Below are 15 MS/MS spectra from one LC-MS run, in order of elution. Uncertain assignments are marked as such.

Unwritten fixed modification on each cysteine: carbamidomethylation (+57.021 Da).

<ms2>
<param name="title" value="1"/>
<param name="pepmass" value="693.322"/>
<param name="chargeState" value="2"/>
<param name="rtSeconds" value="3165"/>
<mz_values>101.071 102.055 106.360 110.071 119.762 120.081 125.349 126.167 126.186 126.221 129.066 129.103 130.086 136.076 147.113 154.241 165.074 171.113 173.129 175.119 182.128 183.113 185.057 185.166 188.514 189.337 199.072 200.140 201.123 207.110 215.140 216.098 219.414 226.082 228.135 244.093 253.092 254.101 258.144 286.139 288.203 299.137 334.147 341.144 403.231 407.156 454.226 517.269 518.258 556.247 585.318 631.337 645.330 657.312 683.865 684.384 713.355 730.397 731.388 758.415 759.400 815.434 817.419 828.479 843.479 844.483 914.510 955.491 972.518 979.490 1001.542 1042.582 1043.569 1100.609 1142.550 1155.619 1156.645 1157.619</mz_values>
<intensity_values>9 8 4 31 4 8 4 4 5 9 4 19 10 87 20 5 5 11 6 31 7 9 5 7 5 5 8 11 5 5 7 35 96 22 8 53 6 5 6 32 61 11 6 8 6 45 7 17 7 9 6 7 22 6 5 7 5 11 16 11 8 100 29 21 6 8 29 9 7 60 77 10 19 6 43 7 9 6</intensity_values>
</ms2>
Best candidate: NEYYGQLN(deam)DLR, 50%
Observed mass: 1384.629 Da
Marked peaks: 175.119 y1 | 288.203 y2 | 403.231 y3 | 518.258 y4 | 631.337 y5 | 759.400 y6 | 979.490 y8 | 1142.550 y9 | 244.093 b2 | 407.156 b3 | 226.082 b2-H2O | 216.098 a2 | 101.071 imm. Q | 102.055 imm. E | 136.076 imm. Y

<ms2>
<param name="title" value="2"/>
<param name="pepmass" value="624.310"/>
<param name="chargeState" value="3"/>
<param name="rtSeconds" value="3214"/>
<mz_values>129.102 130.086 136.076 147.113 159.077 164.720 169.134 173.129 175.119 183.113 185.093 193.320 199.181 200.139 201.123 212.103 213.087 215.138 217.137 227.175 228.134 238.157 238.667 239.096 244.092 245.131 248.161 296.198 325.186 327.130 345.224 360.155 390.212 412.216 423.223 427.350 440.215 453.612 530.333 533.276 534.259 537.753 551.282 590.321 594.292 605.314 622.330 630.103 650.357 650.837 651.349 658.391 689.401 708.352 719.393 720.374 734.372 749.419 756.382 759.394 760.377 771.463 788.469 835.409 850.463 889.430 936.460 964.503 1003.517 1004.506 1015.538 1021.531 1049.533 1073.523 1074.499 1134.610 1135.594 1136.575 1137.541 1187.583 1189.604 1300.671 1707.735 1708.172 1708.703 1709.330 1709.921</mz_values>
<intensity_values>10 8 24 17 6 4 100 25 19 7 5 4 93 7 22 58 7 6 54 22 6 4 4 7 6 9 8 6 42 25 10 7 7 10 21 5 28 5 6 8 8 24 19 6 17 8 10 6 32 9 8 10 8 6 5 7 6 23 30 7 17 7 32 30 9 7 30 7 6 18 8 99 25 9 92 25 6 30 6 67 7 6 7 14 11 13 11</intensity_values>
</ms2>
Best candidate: IMDPNIIGQEHYN(deam)VAR, 45%; IMDPNIIGQ(deam)EHYNVAR, 25%
Positional isomers that this scan does not fully resolve.
Observed mass: 1869.908 Da
Marked peaks (top candidate): 175.119 y1 | 345.224 y3 | 760.377 y6 | 889.430 y7 | 1074.499 y9 | 537.753 y9^2 | 1187.583 y10 | 594.292 y10^2 | 1300.671 y11 | 650.837 y11^2 | 756.382 y13^2 | 245.131 b2 | 360.155 b3 | 964.503 b9-H2O | 217.137 a2 | 325.186 internal PNI | 327.130 internal DPN | 440.215 internal DPNI | 136.076 imm. Y

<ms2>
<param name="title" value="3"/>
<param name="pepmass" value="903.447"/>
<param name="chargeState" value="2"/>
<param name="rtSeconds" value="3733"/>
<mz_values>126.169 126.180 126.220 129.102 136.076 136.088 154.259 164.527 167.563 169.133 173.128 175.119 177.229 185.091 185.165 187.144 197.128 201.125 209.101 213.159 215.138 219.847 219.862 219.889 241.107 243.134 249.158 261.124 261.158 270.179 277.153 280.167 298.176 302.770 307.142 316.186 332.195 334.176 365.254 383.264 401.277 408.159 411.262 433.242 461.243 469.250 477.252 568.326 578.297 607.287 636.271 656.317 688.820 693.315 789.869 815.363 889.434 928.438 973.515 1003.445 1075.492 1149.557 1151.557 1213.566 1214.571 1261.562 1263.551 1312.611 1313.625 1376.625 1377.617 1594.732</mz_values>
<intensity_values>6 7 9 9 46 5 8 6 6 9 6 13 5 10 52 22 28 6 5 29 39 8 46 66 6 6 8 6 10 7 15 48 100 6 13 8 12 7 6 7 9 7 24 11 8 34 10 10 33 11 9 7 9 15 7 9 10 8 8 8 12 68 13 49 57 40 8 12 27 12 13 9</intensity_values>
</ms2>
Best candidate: LTTIYPYM(ox)IDTGLCK as its M+1 isotope, 99%
Formula: C81H129N17O25S2
Bond coverage: 8 of 14
Organism: Drosophila melanogaster
Observed mass: 1804.879 Da (M+1 peak)
Marked peaks: 307.142 y2 | 477.252 y4 | 578.297 y5 | 693.315 y6 | 1213.566 y10 | 607.287 y10^2 | 1376.625 y11 | 688.820 y11^2 | 215.138 b2 | 316.186 b3 | 129.102 y1-H2O | 1149.557 y10-CH4SO | 197.128 b2-H2O | 298.176 b3-H2O | 411.262 b4-H2O | 187.144 a2 | 408.159 internal PYM(ox) | 636.271 internal PYM(ox)ID | 136.076 imm. Y | 1214.571 y10 iso1 | 1377.617 y11 iso1

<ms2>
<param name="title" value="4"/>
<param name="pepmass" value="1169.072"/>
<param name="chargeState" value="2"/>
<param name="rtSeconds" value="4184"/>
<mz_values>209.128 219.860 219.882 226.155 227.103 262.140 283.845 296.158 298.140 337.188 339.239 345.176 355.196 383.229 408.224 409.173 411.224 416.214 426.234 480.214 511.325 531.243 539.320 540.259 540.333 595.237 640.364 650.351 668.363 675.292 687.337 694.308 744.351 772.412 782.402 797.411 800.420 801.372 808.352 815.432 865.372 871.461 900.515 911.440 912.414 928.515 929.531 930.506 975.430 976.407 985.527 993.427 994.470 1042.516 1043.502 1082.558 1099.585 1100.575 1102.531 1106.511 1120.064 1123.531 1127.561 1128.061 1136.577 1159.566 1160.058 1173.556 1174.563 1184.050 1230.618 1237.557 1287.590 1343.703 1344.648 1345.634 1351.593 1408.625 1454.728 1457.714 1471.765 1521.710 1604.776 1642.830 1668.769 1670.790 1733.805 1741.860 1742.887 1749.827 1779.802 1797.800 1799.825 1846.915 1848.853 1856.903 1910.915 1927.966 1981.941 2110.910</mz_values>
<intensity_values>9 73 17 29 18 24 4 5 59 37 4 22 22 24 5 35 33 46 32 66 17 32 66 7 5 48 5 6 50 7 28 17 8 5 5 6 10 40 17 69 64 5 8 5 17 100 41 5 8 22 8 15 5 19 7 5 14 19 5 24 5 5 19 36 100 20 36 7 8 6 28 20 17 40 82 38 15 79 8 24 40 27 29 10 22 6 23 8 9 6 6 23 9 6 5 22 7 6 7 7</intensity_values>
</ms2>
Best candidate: KPEAIEFIGNMLQGNVDAM(ox)DK as its M+1 isotope, 99%
Formula: C100H162N26O34S2
Bond coverage: 18 of 20
Organism: Drosophila melanogaster
Observed mass: 2336.129 Da (M+1 peak)
Marked peaks: 262.140 y2 | 409.173 y3 | 480.214 y4 | 595.237 y5 | 694.308 y6 | 808.352 y7 | 865.372 y8 | 993.427 y9 | 1106.511 y10 | 1237.557 y11 | 1351.593 y12 | 1408.625 y13 | 1521.710 y14 | 1668.769 y15 | 1797.800 y16 | 1910.915 y17 | 1981.941 y18 | 226.155 b2 | 355.196 b3 | 426.234 b4 | 539.320 b5 | 668.363 b6 | 815.432 b7 | 928.515 b8 | 985.527 b9 | 1099.585 b10 | 1230.618 b11 | 1343.703 b12 | 1471.765 b13 | 1642.830 b15 | 871.461 b16^2 | 1856.903 b17 | 1927.966 b18 | 345.176 y3-CH4SO | 416.214 y4-CH4SO | 531.243 y5-CH4SO | 744.351 y7-CH4SO | 801.372 y8-CH4SO | 975.430 y9-H2O | 976.407 y9-NH3 | 1042.516 y10-CH4SO | 1173.556 y11-CH4SO | 1457.714 y14-CH4SO | 1604.776 y15-CH4SO | 1779.802 y16-H2O | 209.128 b2-NH3 | 337.188 b3-H2O | 408.224 b4-H2O | 650.351 b6-H2O | 797.411 b7-H2O | 1082.558 b10-NH3 | 1454.728 b13-NH3 | 511.325 a5 | 640.364 a6 | 900.515 a8 | 1159.566 prec-H2O^2 | 1160.058 prec-NH3^2 | 227.103 internal PE | 298.140 internal PEA | 411.224 internal PEAI | 687.337 internal PEAIEF | 1174.563 y11-CH4SO iso1

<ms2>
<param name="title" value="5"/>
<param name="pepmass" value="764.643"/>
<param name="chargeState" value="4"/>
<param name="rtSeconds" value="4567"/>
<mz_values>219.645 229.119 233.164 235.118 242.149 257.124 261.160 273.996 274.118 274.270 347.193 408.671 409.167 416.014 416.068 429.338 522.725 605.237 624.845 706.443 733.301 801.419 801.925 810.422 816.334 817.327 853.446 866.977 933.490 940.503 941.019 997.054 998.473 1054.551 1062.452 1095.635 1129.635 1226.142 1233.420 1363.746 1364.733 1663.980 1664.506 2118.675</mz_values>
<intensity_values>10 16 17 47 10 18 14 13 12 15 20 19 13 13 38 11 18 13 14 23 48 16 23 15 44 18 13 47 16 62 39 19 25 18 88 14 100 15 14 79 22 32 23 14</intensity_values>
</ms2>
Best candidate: M(ox)PSCLQTIDLFLQQPHPVVASMVVAEK as its M+1 isotope, 90%
Formula: C135H220N34O40S3
Bond coverage: 11 of 26
Organism: Drosophila melanogaster
Observed mass: 3054.543 Da (M+1 peak)
Marked peaks: 347.193 y3 | 933.490 y9 | 1129.635 y11 | 1363.746 y13 | 810.422 y15^2 | 866.977 y16^2 | 940.503 y17^2 | 997.054 y18^2 | 1054.551 y19^2 | 605.237 b5 | 733.301 b6 | 1062.452 b9 | 624.845 y12-H2O^2 | 801.419 y15-H2O^2 | 801.925 y15-NH3^2 | 816.334 b7-H2O | 817.327 b7-NH3 | 229.119 internal ID | 233.164 internal LF-CO | 235.118 internal PH | 242.149 internal LQ | 257.124 internal QQ | 261.160 internal LF

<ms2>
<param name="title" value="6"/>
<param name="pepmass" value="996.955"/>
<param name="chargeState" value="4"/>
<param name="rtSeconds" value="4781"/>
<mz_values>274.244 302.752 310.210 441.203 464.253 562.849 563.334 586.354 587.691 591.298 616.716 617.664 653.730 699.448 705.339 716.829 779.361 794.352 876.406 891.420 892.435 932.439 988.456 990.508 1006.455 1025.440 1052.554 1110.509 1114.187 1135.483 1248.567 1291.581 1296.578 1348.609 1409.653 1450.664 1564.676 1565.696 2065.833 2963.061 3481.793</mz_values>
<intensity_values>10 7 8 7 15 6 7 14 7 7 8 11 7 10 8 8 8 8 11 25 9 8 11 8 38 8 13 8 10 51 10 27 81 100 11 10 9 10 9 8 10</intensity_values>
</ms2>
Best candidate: IEEAVDHPVEETTN(deam)WADEVAAETVGGVEDWNEDTVK, 55%; IEEAVDHPVEETTNWADEVAAETVGGVEDWNEDTVK as its M+1 isotope, 30%
Deamidation and a 13C precursor both add about 1 Da.
Observed mass: 3983.791 Da
Marked peaks (top candidate): 591.298 y5 | 705.339 y6 | 1006.455 y8 | 1135.483 y9 | 1291.581 y11 | 1348.609 y12 | 794.352 b7 | 891.420 b8 | 990.508 b9 | 1248.567 b11 | 1450.664 b13 | 1565.696 b14 | 876.406 b15^2 | 988.456 y8-H2O | 716.829 b13-H2O^2 | 1025.440 b18-NH3^2

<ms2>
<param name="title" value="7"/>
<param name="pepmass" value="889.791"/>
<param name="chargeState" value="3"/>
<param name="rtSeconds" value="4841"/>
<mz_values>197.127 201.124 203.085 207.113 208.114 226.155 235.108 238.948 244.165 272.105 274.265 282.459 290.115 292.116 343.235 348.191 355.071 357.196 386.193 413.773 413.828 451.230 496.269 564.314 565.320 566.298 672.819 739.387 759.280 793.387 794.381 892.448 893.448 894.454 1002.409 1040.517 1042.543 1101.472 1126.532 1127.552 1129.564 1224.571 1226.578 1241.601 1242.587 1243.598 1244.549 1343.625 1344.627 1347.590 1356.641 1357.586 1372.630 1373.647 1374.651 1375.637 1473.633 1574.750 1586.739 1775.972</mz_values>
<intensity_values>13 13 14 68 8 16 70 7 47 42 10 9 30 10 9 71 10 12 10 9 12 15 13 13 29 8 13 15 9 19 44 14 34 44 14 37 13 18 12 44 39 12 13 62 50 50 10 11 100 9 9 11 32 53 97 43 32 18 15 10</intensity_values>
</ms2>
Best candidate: SFLLFAFGPVIEPYETDHCVVPK as its M+2 isotope, 90%
Formula: C127H185N27O34S
Bond coverage: 7 of 22
Organism: Drosophila melanogaster
Observed mass: 2666.351 Da (M+2 peak)
Marked peaks: 244.165 y2 | 343.235 y3 | 739.387 y6 | 1344.627 y11 | 672.819 y11^2 | 1586.739 y13 | 235.108 b2 | 348.191 b3 | 226.155 y2-H2O | 207.113 a2

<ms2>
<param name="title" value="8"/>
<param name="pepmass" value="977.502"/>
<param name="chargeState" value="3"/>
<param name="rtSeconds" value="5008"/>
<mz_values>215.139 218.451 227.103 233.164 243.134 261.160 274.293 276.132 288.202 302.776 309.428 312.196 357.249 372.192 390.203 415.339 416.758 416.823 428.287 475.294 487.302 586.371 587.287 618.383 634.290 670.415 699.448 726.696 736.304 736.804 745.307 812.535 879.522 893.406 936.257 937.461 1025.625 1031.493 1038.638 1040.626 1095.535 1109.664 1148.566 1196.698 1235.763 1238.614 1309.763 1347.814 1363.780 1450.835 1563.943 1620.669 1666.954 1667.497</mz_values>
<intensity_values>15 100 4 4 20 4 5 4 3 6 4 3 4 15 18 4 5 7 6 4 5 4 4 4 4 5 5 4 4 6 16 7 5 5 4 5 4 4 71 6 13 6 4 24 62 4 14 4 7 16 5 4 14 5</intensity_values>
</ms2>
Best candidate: QFIFDCVHEDDTILSAPEILVALQR as its M+1 isotope, 85%
Formula: C131H205N33O41S
Bond coverage: 9 of 24
Organism: Drosophila melanogaster
Observed mass: 2929.484 Da (M+1 peak)
Marked peaks: 487.302 y4 | 586.371 y5 | 699.448 y6 | 812.535 y7 | 1038.638 y9 | 1109.664 y10 | 1196.698 y11 | 1309.763 y12 | 276.132 b2 | 1620.669 b13 | 372.192 b3-NH3 | 634.290 b5-NH3 | 745.307 b12-H2O^2

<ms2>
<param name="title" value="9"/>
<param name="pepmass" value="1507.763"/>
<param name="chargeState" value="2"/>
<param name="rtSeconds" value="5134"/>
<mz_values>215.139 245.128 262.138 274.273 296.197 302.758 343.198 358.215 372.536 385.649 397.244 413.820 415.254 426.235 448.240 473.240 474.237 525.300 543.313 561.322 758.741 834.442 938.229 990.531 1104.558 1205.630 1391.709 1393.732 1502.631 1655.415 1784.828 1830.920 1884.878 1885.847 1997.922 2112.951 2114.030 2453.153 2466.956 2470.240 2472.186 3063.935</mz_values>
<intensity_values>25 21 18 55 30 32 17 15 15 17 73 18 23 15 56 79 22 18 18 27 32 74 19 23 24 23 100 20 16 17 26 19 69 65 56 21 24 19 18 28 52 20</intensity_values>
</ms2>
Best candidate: VTLTQPFLDITNYDWTNGVCILSVDK as its M+2 isotope, 85%
Formula: C136H210N32O43S
Bond coverage: 12 of 25
Organism: Drosophila melanogaster
Observed mass: 3013.511 Da (M+2 peak)
Marked peaks: 262.138 y2 | 448.240 y4 | 561.322 y5 | 834.442 y7 | 990.531 y9 | 1104.558 y10 | 1205.630 y11 | 1391.709 y12 | 1884.878 y16 | 2112.951 y18 | 2470.240 y21 | 415.254 b4 | 543.313 b5 | 343.198 y3-H2O | 2453.153 y21-NH3 | 296.197 b3-H2O | 397.244 b4-H2O | 525.300 b5-H2O | 215.139 internal TL | 245.128 internal PF | 358.215 internal PFL | 473.240 internal PFLD | 474.237 internal TQPF

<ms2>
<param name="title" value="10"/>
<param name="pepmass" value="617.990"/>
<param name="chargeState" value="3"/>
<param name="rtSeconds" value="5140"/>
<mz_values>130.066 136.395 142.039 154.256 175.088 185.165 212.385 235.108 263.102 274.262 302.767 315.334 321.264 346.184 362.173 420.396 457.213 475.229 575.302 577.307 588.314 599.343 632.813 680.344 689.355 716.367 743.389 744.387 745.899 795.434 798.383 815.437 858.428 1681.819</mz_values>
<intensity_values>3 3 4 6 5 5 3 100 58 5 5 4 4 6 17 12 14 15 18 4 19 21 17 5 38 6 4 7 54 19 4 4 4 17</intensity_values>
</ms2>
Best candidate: DFVLLDAIQVQLENGR plus a sodium ion in place of a proton (+21.982 Da), site not determined, 90%
Organism: Drosophila melanogaster
Observed mass: 1850.948 Da
Marked peaks: 346.184 y3 | 475.229 y4 | 588.314 y5 | 716.367 y6 | 815.437 y7 | 632.813 y11^2 | 689.355 y12^2 | 745.899 y13^2 | 795.434 y14^2 | 263.102 b2 | 362.173 b3 | 457.213 y4-H2O | 235.108 a2

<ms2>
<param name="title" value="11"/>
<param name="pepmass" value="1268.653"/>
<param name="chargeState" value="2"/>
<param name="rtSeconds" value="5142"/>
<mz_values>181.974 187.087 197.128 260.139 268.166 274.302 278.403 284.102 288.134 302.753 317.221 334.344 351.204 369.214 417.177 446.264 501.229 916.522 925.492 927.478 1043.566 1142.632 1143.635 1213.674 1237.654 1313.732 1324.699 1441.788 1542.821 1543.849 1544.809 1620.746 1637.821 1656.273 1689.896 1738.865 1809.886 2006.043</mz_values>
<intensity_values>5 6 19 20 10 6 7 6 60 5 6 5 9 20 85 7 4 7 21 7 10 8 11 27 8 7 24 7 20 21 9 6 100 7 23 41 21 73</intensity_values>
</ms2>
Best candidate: TWEIPVATPTDSGAAILTQFFNR as its M+1 isotope, 90%
Formula: C116H175N29O35
Bond coverage: 9 of 22
Organism: Drosophila melanogaster
Observed mass: 2535.291 Da (M+1 peak)
Marked peaks: 925.492 y7 | 1237.654 y11 | 1324.699 y12 | 1637.821 y15 | 1738.865 y16 | 1809.886 y17 | 2006.043 y19 | 288.134 b2 | 417.177 b3 | 260.139 a2 | 197.128 internal PV | 268.166 internal PVA | 369.214 internal PVAT

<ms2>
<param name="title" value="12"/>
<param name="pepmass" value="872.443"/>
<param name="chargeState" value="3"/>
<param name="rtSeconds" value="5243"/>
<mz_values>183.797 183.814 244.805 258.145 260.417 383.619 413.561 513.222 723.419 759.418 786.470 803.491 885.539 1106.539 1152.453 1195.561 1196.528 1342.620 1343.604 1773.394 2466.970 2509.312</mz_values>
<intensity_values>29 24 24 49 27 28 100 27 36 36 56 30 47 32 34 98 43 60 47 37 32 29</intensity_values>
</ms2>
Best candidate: FDYLRDEAN(deam)AFMQQVEGVLIQK, 30%; FDYLRDEANAFMQQVEGVLIQK as its M+1 isotope, 25%
Deamidation and a 13C precursor both add about 1 Da.
Observed mass: 2614.307 Da
Marked peaks (top candidate): 786.470 y7 | 885.539 y8 | 1196.528 b10 | 1343.604 b11 | 258.145 y2-NH3

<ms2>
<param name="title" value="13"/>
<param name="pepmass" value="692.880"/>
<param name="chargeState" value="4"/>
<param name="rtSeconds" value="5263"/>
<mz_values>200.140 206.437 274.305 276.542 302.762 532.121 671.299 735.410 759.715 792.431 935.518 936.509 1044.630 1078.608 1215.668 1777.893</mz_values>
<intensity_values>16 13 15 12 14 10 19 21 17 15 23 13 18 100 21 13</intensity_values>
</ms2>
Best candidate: NGEIDAAIIGGSNLLLHPFVTLQFAR as its M+2 isotope, 60%
Observed mass: 2767.491 Da (M+2 peak)
Marked peaks: 735.410 y6 | 1078.608 y9 | 1215.668 y10 | 935.518 y17^2 | 671.299 b7

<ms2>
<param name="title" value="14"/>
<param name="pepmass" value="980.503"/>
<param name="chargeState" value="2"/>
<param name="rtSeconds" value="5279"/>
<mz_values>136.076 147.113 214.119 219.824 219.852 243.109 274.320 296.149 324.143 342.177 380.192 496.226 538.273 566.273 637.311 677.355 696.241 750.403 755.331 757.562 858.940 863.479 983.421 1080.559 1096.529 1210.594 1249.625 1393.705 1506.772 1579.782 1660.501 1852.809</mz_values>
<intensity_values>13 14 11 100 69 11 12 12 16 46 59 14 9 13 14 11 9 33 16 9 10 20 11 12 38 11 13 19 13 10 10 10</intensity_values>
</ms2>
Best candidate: LEHWALLLEVMQSMMK as its M+1 isotope, 99%
Formula: C88H143N21O23S3
Bond coverage: 10 of 15
Organism: Drosophila melanogaster
Observed mass: 1958.991 Da (M+1 peak)
Marked peaks: 147.113 y1 | 496.226 y4 | 755.331 y6 | 983.421 y8 | 1096.529 y9 | 1393.705 y12 | 1579.782 y13 | 858.940 y14^2 | 380.192 b3 | 566.273 b4 | 637.311 b5 | 750.403 b6 | 863.479 b7

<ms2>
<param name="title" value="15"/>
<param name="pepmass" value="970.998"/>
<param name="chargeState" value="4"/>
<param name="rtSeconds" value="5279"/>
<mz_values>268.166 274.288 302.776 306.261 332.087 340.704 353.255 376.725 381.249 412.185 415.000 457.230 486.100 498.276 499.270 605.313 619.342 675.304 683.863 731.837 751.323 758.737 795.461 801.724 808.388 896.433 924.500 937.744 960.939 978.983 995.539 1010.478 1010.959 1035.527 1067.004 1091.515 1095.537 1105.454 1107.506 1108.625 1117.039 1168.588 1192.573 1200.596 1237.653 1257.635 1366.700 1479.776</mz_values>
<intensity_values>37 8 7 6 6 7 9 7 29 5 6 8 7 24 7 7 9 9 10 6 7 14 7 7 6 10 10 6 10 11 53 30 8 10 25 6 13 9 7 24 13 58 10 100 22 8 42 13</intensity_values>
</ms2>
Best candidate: IEDVKPIEAIEEIPAVIVESLDQSRPQEM(ox)QEEAK as its M+2 isotope, 90%
Formula: C167H276N42O61S
Bond coverage: 12 of 33
Organism: Drosophila melanogaster
Observed mass: 3879.963 Da (M+2 peak)
Marked peaks: 751.323 y6 | 960.939 y16^2 | 1010.478 y17^2 | 1067.004 y18^2 | 1200.596 y21^2 | 457.230 b4 | 795.461 b7 | 924.500 b8 | 995.539 b9 | 498.276 b9^2 | 1108.625 b10 | 1237.653 b11 | 619.342 b11^2 | 1366.700 b12 | 683.863 b12^2 | 1479.776 b13 | 1168.588 y21-CH4SO^2 | 268.166 internal PAV | 381.249 internal IPAV

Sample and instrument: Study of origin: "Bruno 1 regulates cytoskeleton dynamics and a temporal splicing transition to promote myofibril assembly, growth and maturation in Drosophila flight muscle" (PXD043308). Source organism: Drosophila melanogaster. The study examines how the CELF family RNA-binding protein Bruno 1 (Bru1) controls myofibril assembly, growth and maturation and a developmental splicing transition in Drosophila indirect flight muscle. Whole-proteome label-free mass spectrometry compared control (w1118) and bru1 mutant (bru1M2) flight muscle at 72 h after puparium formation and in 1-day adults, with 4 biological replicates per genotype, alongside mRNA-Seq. Conditions of this sample: material: flight muscle. Protease: trypsin. Which instrument and fragmentation? Q Exactive HF and HCD.